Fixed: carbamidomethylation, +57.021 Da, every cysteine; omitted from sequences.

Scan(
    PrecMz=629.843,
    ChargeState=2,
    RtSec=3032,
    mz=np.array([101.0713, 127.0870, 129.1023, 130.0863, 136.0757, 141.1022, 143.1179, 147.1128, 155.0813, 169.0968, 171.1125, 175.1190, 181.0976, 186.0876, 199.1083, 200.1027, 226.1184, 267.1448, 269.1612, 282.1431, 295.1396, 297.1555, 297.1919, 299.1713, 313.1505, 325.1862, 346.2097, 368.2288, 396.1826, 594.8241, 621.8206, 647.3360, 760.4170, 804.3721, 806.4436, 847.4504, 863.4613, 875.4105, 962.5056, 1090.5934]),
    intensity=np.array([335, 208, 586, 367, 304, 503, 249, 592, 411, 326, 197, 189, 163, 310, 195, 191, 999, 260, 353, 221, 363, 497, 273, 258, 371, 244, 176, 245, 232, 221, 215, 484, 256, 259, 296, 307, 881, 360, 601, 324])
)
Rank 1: APGAVGPYSQAIK, probability 0.99
Taxon: Chlorella vulgaris
Order taken from the database: A1-P2, P7-I12
Fragment assignments:
  101.07 imm. Q
  129.10 y(1)-18
  130.09 y(1)-17
  136.08 imm. Y
  141.10 a(2)
  147.11 y(1)
  169.10 b(2)
  226.12 b(3)
  269.16 a(4)
  297.16 b(4)
  325.19 internal-PGAV
  806.44 y(7)
  863.46 y(8)
  1090.59 y(11)

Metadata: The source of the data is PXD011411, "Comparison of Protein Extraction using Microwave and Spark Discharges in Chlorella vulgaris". The sample was sourced from Chlorella vulgaris. The proteins were cleaved with trypsin. Fragmentation by HCD; spectra measured on Q Exactive.